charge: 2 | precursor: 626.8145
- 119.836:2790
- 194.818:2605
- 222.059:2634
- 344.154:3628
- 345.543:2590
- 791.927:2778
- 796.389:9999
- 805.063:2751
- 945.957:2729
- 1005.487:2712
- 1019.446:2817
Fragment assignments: 796.389 y7 | 344.154 b4 | 1005.487 y9-H2O
Ranking:
- TGANISVSTM(ox)QK | 60%
- something else | 40%
Precursor neutral mass: 1251.614 Da

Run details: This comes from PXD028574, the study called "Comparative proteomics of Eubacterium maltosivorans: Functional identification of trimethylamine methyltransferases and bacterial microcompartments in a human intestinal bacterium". Species sampled: Eubacterium maltosivorans. The enzyme used for digestion was trypsin. MS/MS on Orbitrap Exploris 480, fragmentation by HCD.